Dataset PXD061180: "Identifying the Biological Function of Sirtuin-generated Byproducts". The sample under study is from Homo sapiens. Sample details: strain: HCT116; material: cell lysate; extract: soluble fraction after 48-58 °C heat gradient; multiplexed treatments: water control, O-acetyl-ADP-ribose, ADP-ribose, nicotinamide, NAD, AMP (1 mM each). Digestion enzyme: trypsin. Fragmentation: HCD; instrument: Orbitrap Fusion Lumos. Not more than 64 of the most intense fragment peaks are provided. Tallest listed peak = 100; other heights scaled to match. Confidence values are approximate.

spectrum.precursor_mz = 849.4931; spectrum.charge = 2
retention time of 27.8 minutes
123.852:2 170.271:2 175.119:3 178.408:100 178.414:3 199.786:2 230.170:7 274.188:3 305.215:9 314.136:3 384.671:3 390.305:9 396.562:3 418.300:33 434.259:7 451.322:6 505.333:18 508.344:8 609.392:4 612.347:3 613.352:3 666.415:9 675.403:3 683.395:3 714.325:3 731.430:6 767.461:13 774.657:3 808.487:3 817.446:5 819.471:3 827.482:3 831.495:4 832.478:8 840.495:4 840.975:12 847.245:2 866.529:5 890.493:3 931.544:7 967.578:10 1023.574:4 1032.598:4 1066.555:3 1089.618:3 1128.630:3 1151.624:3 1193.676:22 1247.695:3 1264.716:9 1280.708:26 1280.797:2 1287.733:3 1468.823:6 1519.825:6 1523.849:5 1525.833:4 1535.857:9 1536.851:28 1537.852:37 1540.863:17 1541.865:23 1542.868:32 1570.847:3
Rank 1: [TMTpro]-ISPETVTGTGK[TMTpro] 0.90
Formula: C62[13C]14H130N14[15N]4O24
Share of listed intensity explained: 35%
Bond coverage: 9 of 10
Protein match: Microtubule-associated protein 4 (MAP4, P27816)
Residues whose order the peaks leave open: P3-E4
Assignments: 305.215 = intact tag, 314.136 = int. SPE, 390.305 = a1, 418.300 = b1, 451.322 = y1, 505.333 = b2, 508.344 = y2, 609.392 = y3, 666.415 = y4, 731.430 = b4, 767.461 = y5, 832.478 = b5, 840.495 = p-H2O++, 866.529 = y6, 931.544 = b6, 967.578 = y7, 1032.598 = b7, 1089.618 = b8, 1193.676 = y9, 1247.695 = b10, 1280.708 = y10